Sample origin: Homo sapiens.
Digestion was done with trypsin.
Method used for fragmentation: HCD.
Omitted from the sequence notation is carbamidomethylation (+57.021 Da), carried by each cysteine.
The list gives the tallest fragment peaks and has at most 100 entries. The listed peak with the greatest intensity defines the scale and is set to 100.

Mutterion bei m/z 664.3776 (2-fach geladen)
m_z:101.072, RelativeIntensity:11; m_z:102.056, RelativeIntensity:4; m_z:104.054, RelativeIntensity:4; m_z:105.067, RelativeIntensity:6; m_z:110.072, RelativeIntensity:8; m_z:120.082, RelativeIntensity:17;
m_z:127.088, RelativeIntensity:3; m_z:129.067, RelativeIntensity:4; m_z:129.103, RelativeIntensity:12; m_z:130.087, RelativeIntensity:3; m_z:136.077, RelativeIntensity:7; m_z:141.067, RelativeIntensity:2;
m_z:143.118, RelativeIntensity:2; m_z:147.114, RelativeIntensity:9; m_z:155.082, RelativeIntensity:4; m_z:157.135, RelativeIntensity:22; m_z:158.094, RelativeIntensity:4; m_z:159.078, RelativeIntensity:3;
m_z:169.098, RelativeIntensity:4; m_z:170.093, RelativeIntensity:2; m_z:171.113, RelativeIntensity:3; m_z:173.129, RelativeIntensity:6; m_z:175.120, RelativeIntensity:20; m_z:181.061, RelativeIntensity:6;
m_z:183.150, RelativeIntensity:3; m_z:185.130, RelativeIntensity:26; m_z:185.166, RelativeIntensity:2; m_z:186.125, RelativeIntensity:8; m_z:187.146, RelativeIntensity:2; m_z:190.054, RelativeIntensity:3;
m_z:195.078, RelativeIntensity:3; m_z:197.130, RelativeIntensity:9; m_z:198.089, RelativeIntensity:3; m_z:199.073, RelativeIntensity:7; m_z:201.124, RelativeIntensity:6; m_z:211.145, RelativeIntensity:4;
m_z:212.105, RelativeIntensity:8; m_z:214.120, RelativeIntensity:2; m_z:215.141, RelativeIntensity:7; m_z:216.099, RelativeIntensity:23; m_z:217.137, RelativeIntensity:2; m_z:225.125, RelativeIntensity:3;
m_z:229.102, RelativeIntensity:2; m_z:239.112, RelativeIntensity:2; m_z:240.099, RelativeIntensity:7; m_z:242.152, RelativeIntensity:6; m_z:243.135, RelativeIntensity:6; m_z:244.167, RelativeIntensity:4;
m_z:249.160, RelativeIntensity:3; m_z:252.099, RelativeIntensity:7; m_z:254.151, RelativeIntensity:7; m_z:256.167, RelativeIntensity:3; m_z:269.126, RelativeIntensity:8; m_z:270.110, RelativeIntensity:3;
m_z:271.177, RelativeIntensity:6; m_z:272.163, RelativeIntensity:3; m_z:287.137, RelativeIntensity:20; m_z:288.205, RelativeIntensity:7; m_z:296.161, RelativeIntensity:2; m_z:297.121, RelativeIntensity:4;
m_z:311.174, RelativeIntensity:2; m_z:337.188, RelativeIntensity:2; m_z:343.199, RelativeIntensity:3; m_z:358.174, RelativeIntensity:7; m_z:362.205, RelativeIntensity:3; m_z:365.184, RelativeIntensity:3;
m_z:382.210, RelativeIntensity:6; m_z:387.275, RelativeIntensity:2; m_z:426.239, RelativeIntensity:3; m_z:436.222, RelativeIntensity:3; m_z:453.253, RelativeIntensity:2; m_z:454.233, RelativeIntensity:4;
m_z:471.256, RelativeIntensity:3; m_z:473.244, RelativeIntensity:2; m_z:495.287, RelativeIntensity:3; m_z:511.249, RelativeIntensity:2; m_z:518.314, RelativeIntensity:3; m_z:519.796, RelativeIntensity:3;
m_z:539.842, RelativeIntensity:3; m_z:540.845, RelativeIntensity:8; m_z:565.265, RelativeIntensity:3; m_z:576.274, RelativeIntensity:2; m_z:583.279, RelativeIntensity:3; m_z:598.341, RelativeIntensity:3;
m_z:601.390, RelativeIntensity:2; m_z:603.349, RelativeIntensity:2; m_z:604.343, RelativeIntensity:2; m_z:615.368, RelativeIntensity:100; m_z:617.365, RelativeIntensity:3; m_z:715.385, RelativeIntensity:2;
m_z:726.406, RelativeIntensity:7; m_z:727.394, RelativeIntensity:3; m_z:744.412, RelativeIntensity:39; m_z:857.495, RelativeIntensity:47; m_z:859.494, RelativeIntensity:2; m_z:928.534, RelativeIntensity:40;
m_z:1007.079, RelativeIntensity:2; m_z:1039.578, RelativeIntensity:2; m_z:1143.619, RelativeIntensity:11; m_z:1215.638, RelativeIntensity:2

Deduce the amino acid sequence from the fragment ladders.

The precursor has m/z 664.3776 and charge 2+, which gives a neutral mass of 1326.741 Da.

Stepping through the y ions from the C-terminus, beginning from water plus a proton (19.018):
y1 175.120: +156.102 = R
y2 288.205: +113.085 = L/I
y3 387.275: +99.070 = V
y4 518.314: +131.039 = M
y5 615.368: +97.054 = P
y6 744.412: +129.044 = E
y7 857.495: +113.083 = L/I
y8 928.534: +71.039 = A
y10 1143.619: +215.085 = a gap that fits N + T, or Q + S (order open)
Intact peptide (MH+) less the final y ion: 184.13 = a gap that fits A + L/I (order open)

b series | from N-terminus | start H+ (1.007):
b2 185.130: +184.123 = a gap that fits A + L/I (order open)
b3 272.163: +87.033 = S
b5 471.256: +199.093 = a gap that fits A + Q (order open)

From b 272.163, y 928.534 and the neutral mass: 128.06 = Q

These singly charged ions give only part of the sequence: <gap 184.123>SQALEPMVLR. I and L are not distinguished.

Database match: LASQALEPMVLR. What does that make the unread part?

Gap 184.123 -> LA (184.121)
The peptide's calculated mass is 1326.733 Da.

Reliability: high, 99%
Peak labels:
| m/z | ion |
|---|---|
| 101.072 | Imm-Q |
| 102.056 | Imm-E |
| 104.054 | Imm-M |
| 141.067 | int AS-H2O |
| 157.135 | a2+ |
| 158.094 | y1-NH3+ |
| 159.078 | int AS |
| 175.120 | y1+ |
| 185.130 | b2+ |
| 198.089 | int SQ-H2O |
| 215.141 | int LE-CO |
| 216.099 | int SQ |
| 225.125 | int LE-H2O |
| 229.102 | int PM |
| 243.135 | int LE |
| 244.167 | a3+ |
| 254.151 | b3-H2O+ |
| 269.126 | int ASQ-H2O |
| 271.177 | y2-NH3+ |
| 272.163 | b3+ |
| 287.137 | int ASQ |
| 288.205 | y2+ |
| 358.174 | int ASQA |
| 382.210 | b4-H2O+ |
| 387.275 | y3+ |
| 453.253 | b5-H2O+ |
| 454.233 | b5-NH3+ |
| 471.256 | b5+ |
| 518.314 | y4+ |
| 519.796 | y9-H2O++ |
| 598.341 | y5-NH3+ |
| 615.368 | y5+ |
| 726.406 | y6-H2O+ |
| 744.412 | y6+ |
| 857.495 | y7+ |
| 928.534 | y8+ |
| 1143.619 | y10+ |